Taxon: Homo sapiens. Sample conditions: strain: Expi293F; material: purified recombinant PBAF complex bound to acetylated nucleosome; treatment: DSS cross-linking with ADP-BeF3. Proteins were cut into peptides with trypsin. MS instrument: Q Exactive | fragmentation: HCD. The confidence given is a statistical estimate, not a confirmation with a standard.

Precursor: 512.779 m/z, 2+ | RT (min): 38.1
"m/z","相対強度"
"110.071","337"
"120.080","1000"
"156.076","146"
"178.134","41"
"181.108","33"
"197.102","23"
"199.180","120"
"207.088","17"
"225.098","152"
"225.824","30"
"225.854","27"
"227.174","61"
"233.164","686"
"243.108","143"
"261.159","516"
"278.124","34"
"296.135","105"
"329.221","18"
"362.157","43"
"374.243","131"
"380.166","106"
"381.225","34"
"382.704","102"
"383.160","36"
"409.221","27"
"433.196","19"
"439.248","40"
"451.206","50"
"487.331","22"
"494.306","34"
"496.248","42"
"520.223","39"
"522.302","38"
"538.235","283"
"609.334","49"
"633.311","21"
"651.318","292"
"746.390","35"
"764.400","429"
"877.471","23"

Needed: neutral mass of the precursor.
1023.543 Da, from (m/z − 1.00728) × 2.

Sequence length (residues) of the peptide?
Peptide length = 9 residues.

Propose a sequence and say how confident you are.
1) FLLLSAHSH (confidence 0.99)

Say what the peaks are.
156.076: y1 +H; 243.108: y2 +S; 380.166: y3 +H; 451.206: y4 +A; 538.235: y5 +S; 651.318: y6 +L; 764.400: y7 +L; 382.704: y7^2+; 439.248: y8^2+ +L; 261.159: b2 +FL; 374.243: b3 +L; 225.098: y2-H2O; 362.157: y3-H2O; 433.196: y4-H2O; 520.223: y5-H2O; 633.311: y6-H2O; 746.390: y7-H2O; 233.164: a2; 199.180: internal LL-CO; 227.174: internal LL; 278.124: internal SAH-H2O; 296.135: internal SAH; 409.221: internal LSAH; 110.071: immonium H; 120.080: immonium F

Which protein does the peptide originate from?
AT-rich interactive domain-containing protein 2 (ARID2, Q68CP9), residues 315 to 323.

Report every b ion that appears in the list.
b2 and b3.

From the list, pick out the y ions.
y1, y2, y3, y4, y5, y6, y7 and y8.

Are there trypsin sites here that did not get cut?
No site was missed.